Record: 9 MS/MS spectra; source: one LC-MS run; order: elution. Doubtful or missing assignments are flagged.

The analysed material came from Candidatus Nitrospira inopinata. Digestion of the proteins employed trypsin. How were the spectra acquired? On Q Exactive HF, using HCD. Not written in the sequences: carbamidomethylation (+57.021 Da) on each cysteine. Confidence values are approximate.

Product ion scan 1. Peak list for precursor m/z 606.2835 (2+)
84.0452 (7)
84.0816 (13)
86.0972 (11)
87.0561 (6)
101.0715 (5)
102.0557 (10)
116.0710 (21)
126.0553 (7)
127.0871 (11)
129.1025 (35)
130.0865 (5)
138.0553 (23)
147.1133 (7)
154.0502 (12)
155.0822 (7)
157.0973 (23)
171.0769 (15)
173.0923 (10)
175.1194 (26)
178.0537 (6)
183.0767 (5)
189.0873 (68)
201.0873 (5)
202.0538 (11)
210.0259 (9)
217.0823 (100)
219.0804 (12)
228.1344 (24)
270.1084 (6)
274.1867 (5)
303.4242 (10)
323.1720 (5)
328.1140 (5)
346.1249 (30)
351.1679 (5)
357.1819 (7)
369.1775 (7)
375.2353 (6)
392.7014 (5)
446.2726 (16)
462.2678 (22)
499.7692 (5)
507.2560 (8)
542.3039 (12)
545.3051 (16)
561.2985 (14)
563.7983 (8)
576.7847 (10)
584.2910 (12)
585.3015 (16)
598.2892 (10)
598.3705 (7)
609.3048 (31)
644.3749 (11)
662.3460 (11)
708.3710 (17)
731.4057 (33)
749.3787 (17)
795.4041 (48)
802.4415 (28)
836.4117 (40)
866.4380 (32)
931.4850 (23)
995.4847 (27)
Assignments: 175.1194 is y1 +R, 274.1867 is y2 +V, 375.2353 is y3 +T, 462.2678 is y4 +S, 609.3048 is y5 +M(ox), 708.3710 is y6 +V, 795.4041 is y7 +S, 866.4380 is y8 +A, 995.4847 is y9 +E, 217.0823 is b2 +SE, 346.1249 is b3 +E, 545.3051 is y5-CH4SO, 644.3749 is y6-CH4SO, 731.4057 is y7-CH4SO, 802.4415 is y8-CH4SO, 931.4850 is y9-CH4SO, 328.1140 is b3-H2O, 189.0873 is a2, 84.0452 is imm(E-H2O), 102.0557 is imm(E)
Top candidate: SEEASVM(ox)STVR
Confidence: 0.99
Molecular formula: C47H82N14O21S | Bond coverage: 9 of 10 | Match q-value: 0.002 | Taxon: Candidatus Nitrospira | Observed mass: 1210.552 Da | Stretches of unproven order: S1-E2

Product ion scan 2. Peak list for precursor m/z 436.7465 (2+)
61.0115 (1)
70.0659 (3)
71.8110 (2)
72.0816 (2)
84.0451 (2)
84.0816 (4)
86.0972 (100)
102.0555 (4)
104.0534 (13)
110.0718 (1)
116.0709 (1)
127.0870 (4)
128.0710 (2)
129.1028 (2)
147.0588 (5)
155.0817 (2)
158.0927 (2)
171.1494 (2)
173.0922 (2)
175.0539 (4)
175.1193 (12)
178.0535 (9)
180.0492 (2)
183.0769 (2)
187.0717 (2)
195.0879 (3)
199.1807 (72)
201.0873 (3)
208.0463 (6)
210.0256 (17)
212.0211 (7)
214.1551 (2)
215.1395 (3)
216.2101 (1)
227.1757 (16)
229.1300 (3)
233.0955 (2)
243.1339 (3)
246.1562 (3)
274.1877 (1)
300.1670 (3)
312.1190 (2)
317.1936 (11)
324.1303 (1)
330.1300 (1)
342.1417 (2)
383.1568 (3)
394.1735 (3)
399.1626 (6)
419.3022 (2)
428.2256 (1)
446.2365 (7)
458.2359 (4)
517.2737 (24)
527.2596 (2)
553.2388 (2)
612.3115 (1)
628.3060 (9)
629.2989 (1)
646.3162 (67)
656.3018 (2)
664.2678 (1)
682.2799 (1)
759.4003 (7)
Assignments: 175.1193 is y1 +R, 246.1562 is y2 +A, 317.1936 is y3 +A, 446.2365 is y4 +E, 517.2737 is y5 +A, 646.3162 is y6 +E, 759.4003 is y7 +I, 227.1757 is b2 +LI, 158.0927 is y1-NH3, 229.1300 is y2-NH3, 300.1670 is y3-NH3, 428.2256 is y4-H2O, 628.3060 is y6-H2O, 199.1807 is a2, 173.0922 is int(EA-CO), 183.0769 is int(EA-H2O), 201.0873 is int(EA), 215.1395 is int(IE-CO), 243.1339 is int(IE), 312.1190 is int(EAE-H2O), 330.1300 is int(EAE), 84.0451 is imm(E-H2O), 86.0972 is imm(L/I), 102.0555 is imm(E)
Top candidate: LIEAEAAR
Confidence: 0.99
Molecular formula: C37H65N11O13 | Bond coverage: 7 of 7 | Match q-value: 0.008 | Taxon: Candidatus Nitrospira | Observed mass: 871.478 Da | Stretches of unproven order: none

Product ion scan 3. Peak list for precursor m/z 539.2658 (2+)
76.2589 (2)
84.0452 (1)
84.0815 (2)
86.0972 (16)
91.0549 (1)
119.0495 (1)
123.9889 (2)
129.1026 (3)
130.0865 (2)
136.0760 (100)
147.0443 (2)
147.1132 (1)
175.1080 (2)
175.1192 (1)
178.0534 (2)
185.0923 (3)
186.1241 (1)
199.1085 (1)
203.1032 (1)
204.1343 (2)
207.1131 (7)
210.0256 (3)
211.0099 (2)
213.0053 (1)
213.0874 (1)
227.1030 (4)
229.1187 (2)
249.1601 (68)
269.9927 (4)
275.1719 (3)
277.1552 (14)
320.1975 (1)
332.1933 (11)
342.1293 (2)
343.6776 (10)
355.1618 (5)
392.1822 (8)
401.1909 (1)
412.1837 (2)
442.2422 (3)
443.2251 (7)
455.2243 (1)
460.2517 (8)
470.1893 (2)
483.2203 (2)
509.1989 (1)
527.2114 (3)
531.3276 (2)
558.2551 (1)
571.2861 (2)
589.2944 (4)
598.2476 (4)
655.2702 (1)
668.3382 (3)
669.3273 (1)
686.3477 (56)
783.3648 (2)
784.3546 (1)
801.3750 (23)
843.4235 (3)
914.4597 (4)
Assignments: 147.1132 is y1 +K, 204.1343 is y2 +G, 275.1719 is y3 +A, 332.1933 is y4 +G, 460.2517 is y5 +Q, 589.2944 is y6 +E, 686.3477 is y7 +P, 343.6776 is y7^2+, 801.3750 is y8 +D, 401.1909 is y8^2+, 914.4597 is y9 +L, 277.1552 is b2 +YL, 392.1822 is b3 +D, 129.1026 is y1-H2O, 130.0865 is y1-NH3, 186.1241 is y2-H2O, 443.2251 is y5-NH3, 571.2861 is y6-H2O, 668.3382 is y7-H2O, 669.3273 is y7-NH3, 783.3648 is y8-H2O, 784.3546 is y8-NH3, 249.1601 is a2, 185.0923 is int(DP-CO), 199.1085 is int(PE-CO), 213.0874 is int(DP), 227.1030 is int(PE), 229.1187 is int(LD), 342.1293 is int(DPE), 355.1618 is int(PEQ), 412.1837 is int(PEQG), 470.1893 is int(DPEQ), 483.2203 is int(PEQGA), 84.0452 is imm(E-H2O), 84.0815 is imm(K-NH3), 86.0972 is imm(L/I), 136.0760 is imm(Y)
Top candidate: YLDPEQGAGK
Confidence: 0.99
Molecular formula: C47H72N12O17 | Bond coverage: 9 of 9 | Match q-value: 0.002 | Taxon: Candidatus Nitrospira | Observed mass: 1076.517 Da | Stretches of unproven order: none

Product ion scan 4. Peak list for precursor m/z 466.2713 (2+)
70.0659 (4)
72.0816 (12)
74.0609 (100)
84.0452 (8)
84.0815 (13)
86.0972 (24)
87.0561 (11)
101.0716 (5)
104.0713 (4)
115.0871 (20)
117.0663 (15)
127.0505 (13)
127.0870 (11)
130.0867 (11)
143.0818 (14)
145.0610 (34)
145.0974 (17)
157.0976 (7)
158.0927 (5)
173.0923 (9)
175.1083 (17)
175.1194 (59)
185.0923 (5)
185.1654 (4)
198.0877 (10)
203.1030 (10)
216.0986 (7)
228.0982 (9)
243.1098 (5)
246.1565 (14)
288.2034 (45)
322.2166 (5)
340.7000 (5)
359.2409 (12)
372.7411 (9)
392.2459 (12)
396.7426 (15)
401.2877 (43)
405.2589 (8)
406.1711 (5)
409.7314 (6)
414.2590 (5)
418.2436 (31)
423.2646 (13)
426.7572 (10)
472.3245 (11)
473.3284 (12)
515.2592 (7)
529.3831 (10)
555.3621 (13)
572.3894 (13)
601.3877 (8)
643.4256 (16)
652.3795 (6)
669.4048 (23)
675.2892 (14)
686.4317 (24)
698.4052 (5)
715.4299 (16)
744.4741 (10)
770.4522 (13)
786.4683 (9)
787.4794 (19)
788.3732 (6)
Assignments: 175.1194 is y1 +R, 288.2034 is y2 +L, 401.2877 is y3 +L, 686.4317 is y5 +ER, 787.4794 is y6 +T, 145.0610 is b2 +SG, 158.0927 is y1-NH3, 669.4048 is y5-NH3, 770.4522 is y6-NH3, 127.0505 is b2-H2O, 228.0982 is b3-H2O, 117.0663 is a2, 74.0609 is imm(T), 84.0452 is imm(E-H2O), 86.0972 is imm(L/I)
Top candidate: SGTERLLR
Confidence: 0.75
Observed mass: 930.528 Da

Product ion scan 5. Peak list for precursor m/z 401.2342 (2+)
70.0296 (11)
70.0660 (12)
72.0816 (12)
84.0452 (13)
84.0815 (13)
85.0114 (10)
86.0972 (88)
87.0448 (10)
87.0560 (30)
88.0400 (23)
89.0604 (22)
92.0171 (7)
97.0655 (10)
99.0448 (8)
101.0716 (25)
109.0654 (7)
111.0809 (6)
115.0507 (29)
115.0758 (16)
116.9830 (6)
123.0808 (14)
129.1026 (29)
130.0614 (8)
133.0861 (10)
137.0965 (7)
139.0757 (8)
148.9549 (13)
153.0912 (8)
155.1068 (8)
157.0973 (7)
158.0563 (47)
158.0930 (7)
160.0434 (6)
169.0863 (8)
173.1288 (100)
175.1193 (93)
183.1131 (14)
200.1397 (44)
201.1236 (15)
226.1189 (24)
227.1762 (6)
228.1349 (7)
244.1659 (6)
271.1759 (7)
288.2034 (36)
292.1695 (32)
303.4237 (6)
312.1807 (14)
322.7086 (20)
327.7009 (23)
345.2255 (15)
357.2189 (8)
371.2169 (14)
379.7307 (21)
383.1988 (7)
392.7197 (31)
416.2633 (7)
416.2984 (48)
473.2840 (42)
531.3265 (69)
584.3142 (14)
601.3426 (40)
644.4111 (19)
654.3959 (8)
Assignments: 175.1193 is y1 +R, 288.2034 is y2 +L, 345.2255 is y3 +G, 416.2633 is y4 +A, 473.2840 is y5 +G, 601.3426 is y6 +Q, 201.1236 is b2 +SL, 158.0930 is y1-NH3, 271.1759 is y2-NH3, 584.3142 is y6-NH3, 183.1131 is b2-H2O, 173.1288 is a2, 392.7197 is prec-NH3^2+, 84.0452 is imm(Q-NH3), 86.0972 is imm(L/I), 101.0716 is imm(Q)
Top candidate: SLQGAGLR
Confidence: 0.95
Molecular formula: C33H60N12O11 | Bond coverage: 6 of 7 | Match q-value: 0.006 | Taxon: Candidatus Nitrospira | Observed mass: 800.454 Da | Stretches of unproven order: S1-L2

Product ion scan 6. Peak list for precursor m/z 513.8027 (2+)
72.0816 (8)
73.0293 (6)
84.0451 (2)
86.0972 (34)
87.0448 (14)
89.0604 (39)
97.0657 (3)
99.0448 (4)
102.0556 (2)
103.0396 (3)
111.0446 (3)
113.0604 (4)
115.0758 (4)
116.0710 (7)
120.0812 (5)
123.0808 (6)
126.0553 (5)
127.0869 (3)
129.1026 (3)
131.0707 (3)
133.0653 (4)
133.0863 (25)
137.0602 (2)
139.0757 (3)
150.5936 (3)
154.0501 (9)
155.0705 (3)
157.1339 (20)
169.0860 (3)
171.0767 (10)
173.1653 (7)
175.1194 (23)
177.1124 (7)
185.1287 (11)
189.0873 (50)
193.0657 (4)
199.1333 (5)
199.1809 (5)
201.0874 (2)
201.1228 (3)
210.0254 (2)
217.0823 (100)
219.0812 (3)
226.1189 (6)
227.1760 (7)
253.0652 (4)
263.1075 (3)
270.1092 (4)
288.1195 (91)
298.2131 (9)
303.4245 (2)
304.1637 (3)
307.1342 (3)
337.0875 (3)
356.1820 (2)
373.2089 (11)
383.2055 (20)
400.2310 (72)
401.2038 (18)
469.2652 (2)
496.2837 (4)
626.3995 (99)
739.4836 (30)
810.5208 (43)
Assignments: 175.1194 is y1 +R, 400.2310 is y3 +PQ, 626.3995 is y5 +LI, 739.4836 is y6 +I, 810.5208 is y7 +A, 217.0823 is b2 +SE, 288.1195 is b3 +A, 401.2038 is b4 +I, 383.2055 is y3-NH3, 270.1092 is b3-H2O, 189.0873 is a2, 373.2089 is a4, 157.1339 is int(AI-CO), 185.1287 is int(AI), 199.1809 is int(IL-CO), 201.0874 is int(EA), 226.1189 is int(PQ), 227.1760 is int(IL), 298.2131 is int(AIL), 84.0451 is imm(E-H2O), 86.0972 is imm(L/I), 102.0556 is imm(E)
Top candidate: SEAILIPQR
Confidence: 0.95
Molecular formula: C45H79N13O14 | Bond coverage: 5 of 8 | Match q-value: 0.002 | Taxon: Candidatus Nitrospira | Observed mass: 1025.591 Da | Stretches of unproven order: S1-E2, P7-Q8

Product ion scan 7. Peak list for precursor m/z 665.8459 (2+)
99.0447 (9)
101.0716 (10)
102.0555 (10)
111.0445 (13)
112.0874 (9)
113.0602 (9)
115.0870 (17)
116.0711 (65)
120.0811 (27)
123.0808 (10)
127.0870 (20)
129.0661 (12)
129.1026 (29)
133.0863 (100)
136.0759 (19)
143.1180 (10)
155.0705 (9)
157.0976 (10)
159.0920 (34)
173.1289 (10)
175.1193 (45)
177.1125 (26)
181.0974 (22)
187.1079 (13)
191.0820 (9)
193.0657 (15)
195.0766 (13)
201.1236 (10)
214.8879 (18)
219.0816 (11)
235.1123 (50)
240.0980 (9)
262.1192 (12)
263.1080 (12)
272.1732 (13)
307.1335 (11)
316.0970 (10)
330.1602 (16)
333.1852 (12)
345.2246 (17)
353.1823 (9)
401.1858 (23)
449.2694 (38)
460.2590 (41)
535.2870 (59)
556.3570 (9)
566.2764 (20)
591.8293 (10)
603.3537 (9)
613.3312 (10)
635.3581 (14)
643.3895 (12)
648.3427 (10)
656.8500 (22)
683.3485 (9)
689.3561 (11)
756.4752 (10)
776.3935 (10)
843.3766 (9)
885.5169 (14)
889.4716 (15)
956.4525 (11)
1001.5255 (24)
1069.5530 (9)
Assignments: 175.1193 is y1 +R, 1001.5255 is y9, 330.1602 is b2 +(ac)-MR, 843.3766 is b7, 956.4525 is b8 +L, 102.0555 is imm(E), 112.0874 is imm(R-NH3)
Top candidate: (ac)-MRPEEGTLISR
Confidence: 0.55
Observed mass: 1329.677 Da

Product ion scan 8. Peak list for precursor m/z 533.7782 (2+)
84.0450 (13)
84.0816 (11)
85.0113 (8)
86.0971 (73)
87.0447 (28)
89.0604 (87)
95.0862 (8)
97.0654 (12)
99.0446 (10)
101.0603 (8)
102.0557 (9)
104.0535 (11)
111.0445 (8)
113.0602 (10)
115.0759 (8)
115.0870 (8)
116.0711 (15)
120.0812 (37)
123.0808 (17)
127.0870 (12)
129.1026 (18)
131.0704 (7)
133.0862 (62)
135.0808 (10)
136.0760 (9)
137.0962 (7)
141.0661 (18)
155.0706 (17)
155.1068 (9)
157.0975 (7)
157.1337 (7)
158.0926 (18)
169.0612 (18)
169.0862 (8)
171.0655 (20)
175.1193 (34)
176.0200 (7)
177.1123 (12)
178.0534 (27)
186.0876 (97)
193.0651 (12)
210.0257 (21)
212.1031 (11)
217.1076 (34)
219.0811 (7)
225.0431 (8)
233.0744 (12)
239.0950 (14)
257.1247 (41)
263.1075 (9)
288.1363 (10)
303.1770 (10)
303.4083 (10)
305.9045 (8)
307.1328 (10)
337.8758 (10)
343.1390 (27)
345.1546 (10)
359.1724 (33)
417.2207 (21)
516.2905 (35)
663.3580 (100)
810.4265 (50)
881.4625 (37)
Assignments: 175.1193 is y1 +R, 303.1770 is y2 +Q, 417.2207 is y3 +N, 516.2905 is y4 +V, 663.3580 is y5 +F, 810.4265 is y6 +F, 881.4625 is y7 +A, 186.0876 is b2 +AN, 257.1247 is b3 +A, 169.0612 is b2-NH3, 158.0926 is a2, 84.0450 is imm(Q-NH3), 120.0812 is imm(F)
Top candidate: ANAFFVNQR
Confidence: 0.99
Molecular formula: C48H71N15O13 | Bond coverage: 7 of 8 | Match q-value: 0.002 | Taxon: Candidatus Nitrospira | Observed mass: 1065.542 Da | Stretches of unproven order: A1-N2

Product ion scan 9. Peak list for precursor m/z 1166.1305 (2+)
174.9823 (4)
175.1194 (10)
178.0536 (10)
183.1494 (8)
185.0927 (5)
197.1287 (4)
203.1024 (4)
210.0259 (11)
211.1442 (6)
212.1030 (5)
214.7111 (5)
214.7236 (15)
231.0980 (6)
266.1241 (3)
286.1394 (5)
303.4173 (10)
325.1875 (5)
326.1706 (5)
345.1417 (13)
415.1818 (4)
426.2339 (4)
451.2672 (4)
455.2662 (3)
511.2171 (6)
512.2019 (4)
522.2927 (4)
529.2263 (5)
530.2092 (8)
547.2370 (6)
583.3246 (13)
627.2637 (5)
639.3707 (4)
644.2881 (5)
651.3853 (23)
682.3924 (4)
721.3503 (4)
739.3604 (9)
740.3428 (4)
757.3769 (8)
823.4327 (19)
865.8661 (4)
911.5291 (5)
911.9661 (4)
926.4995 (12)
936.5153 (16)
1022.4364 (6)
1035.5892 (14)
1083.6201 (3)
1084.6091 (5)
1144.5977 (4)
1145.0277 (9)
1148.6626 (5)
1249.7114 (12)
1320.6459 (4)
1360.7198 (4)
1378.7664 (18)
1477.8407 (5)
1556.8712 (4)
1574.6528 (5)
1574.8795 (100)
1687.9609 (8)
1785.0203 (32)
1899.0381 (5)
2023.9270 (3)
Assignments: 175.1194 is y1 +R, 451.2672 is y3 +YL, 651.3853 is y5 +SI, 823.4327 is y7 +GD, 936.5153 is y8 +L, 1035.5892 is y9 +V, 1148.6626 is y10 +I, 1249.7114 is y11 +T, 1378.7664 is y12 +E, 1477.8407 is y13 +V, 1574.8795 is y14 +P, 1687.9609 is y15 +L, 1785.0203 is y16 +P, 1899.0381 is y17 +N, 203.1024 is b2 +TT, 547.2370 is b5 +TEN, 644.2881 is b6 +P, 757.3769 is b7 +L, 1556.8712 is y14-H2O, 185.0927 is b2-H2O, 286.1394 is b3-H2O, 415.1818 is b4-H2O, 529.2263 is b5-H2O, 530.2092 is b5-NH3, 627.2637 is b6-NH3, 739.3604 is b7-H2O, 740.3428 is b7-NH3, 183.1494 is int(PL-CO), 197.1287 is int(PV), 211.1442 is int(PL), 212.1030 is int(NP), 231.0980 is int(TE), 325.1875 is int(NPL), 326.1706 is int(PVE), 345.1417 is int(TEN), 639.3707 is int(PVETIV)
Top candidate: TTTENPLPVETIVLGDSIYLR
Confidence: 0.99
Molecular formula: C104H171N25O35 | Bond coverage: 15 of 20 | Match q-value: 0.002 | Taxon: Candidatus Nitrospira | Observed mass: 2330.246 Da | Stretches of unproven order: T3-E4, G15-D16, S17-I18, Y19-L20